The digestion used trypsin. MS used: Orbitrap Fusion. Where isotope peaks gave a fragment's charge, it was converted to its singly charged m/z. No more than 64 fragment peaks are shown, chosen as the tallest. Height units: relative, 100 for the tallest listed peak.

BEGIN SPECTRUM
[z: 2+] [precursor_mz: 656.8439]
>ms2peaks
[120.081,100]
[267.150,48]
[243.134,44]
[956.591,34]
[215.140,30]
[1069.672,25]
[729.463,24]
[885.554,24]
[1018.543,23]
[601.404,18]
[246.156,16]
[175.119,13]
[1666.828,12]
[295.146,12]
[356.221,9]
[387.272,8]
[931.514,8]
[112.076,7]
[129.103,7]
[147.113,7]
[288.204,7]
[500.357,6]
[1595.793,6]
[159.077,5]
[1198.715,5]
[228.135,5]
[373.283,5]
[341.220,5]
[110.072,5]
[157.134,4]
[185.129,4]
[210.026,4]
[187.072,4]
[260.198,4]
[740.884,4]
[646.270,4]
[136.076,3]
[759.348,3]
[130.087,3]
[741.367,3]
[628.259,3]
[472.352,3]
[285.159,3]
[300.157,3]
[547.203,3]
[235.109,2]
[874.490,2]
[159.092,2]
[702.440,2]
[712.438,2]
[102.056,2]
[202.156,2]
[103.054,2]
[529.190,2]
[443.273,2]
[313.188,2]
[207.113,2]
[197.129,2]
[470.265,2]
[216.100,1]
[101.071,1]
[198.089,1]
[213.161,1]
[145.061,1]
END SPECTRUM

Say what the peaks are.
y1: 147.113
y2: 260.198
y3: 373.283
y4: 472.352
y6: 702.440
y8: 874.490
y9: 931.514
y10: 1018.543
b2: 295.146
y1-18: 129.103
y1-17: 130.087
a2: 267.150
imm. E: 102.056
imm. F: 120.081

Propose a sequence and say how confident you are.
FFSGGDTEVLLK
Est. probability: 99%

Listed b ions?
b2.

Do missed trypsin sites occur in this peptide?
The peptide contains none.